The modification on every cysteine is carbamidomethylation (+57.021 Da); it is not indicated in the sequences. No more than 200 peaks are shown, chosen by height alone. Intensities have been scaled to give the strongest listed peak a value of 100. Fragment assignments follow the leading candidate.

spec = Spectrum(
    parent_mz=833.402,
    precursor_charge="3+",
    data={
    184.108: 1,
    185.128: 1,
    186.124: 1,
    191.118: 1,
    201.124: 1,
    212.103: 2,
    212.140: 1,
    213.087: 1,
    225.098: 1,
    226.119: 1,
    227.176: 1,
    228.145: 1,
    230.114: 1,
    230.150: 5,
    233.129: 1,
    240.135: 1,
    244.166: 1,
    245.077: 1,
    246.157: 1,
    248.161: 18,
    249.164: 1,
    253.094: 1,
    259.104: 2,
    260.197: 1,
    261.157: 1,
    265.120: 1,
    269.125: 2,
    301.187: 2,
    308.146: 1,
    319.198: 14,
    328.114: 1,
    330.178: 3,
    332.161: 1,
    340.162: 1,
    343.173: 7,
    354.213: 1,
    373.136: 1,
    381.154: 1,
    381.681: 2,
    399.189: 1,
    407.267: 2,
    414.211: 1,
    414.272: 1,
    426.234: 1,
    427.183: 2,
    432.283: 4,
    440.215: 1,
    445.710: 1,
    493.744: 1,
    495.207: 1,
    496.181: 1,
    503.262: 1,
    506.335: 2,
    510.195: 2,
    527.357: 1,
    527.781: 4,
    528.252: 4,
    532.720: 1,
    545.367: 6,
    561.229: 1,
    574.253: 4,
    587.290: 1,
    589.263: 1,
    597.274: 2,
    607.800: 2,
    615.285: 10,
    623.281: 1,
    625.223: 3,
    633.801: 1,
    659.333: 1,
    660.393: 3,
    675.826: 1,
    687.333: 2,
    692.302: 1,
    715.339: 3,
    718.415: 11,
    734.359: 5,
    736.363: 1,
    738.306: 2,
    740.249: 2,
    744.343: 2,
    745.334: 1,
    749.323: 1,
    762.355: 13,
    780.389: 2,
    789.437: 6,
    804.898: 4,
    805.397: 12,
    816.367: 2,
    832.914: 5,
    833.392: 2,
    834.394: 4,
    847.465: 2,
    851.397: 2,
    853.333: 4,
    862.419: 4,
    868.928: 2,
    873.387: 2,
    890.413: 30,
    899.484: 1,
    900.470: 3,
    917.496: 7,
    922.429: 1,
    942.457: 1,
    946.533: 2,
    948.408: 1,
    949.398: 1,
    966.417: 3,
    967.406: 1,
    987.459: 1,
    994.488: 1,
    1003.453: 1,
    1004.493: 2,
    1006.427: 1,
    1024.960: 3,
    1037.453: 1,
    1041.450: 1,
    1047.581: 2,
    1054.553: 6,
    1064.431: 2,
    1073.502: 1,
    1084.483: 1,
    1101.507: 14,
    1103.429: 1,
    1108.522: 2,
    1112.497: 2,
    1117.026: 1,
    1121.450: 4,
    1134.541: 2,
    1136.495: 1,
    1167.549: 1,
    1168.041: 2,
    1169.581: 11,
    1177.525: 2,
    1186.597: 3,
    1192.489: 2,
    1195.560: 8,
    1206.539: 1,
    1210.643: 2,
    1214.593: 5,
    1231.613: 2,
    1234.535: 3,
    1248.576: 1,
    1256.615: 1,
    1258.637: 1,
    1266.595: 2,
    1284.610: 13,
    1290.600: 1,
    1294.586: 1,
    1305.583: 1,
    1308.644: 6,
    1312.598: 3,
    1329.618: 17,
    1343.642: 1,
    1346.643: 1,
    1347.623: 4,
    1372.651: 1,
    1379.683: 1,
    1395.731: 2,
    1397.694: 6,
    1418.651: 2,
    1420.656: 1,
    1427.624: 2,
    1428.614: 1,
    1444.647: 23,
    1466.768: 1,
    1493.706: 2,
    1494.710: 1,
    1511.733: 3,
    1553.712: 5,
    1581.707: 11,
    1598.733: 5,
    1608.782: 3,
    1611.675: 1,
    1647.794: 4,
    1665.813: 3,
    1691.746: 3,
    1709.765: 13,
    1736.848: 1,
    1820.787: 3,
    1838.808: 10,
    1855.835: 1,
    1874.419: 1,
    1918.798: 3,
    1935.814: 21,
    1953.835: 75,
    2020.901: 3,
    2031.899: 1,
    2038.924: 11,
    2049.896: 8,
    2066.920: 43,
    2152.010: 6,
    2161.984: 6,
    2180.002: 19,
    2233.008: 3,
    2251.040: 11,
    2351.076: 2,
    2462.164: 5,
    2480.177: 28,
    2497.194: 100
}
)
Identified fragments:
y2 248.161
y3 319.198
y4 432.283
y5 545.367
y6 660.393
y7 789.437
y8 917.496
y9 1054.553
y9++ 527.781
y10 1169.581
y11 1284.610
y12 1397.694
y13 1511.733
y14 1608.782
y14++ 804.898
y15 1665.813
y16 1736.848
y16++ 868.928
y17++ 942.457
b2 228.145
b3 343.173
b4 414.211
b5 528.252
b6 615.285
b6++ 308.146
b7 762.355
b7++ 381.681
b9 890.413
b9++ 445.710
b10 987.459
b11 1101.507
b12 1214.593
b12++ 607.800
b13 1329.618
b14 1444.647
b15 1581.707
b16 1709.765
b17 1838.808
b18 1953.835
b19 2066.920
b20 2180.002
b21 2251.040
y2-H2O 230.150
y3-H2O 301.187
y4-H2O 414.272
y5-H2O 527.357
y8-H2O 899.484
y8-NH3 900.470
y11-H2O 1266.595
y11-H2O++ 633.801
y12-H2O 1379.683
y15-H2O 1647.794
b6-H2O 597.274
b7-H2O 744.343
b7-NH3 745.334
b8-NH3 816.367
b9-NH3 873.387
b11-NH3 1084.483
b13-NH3 1312.598
b14-NH3 1427.624
b16-H2O 1691.746
b17-H2O 1820.787
b18-H2O 1935.814
b19-NH3 2049.896
b19-H2O++ 1024.960
b20-H2O 2161.984
b21-H2O++ 1117.026
b22-H2O++ 1167.549
b22-NH3++ 1168.041
a6 587.290
a7 734.359
a9 862.419
a12 1186.597
a15 1553.712
a19 2038.924
a20 2152.010
int(PN-CO) 184.108
int(LA) 185.128
int(PN) 212.103
int(DH-CO) 225.098
int(AGP) 226.119
int(LL) 227.176
int(ED) 245.077
int(DH) 253.094
int(GPN) 269.125
int(AGPN) 340.162
int(QED) 373.136
int(DHQ) 381.154
int(PNLD) 440.215
int(DDHQ) 496.181
int(DHQE) 510.195
int(PNLDDH) 692.302
y2 iso1 249.164
Likeliest peptide: RADANSFAGPNLDDHQEDLLATK
How sure: 0.99
Elemental formula: C105H164N32O39; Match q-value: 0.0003; Source protein: Coatomer subunit gamma (SEC21, P32074); Neutral mass: 2497.184 Da; Residues whose order the peaks leave open: R1-A2, T22-K23

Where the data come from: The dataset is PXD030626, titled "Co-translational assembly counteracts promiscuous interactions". Organism of origin: Saccharomyces cerevisiae. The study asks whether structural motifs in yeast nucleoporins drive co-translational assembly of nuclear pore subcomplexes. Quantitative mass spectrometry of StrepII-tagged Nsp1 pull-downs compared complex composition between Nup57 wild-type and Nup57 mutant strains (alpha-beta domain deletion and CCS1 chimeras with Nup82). Sample conditions: material: affinity pull-down eluate. Peptides were produced with trypsin as the protease. Acquisition was done on Orbitrap Fusion Lumos. Charge deconvolution was applied to those fragments whose charge was readable.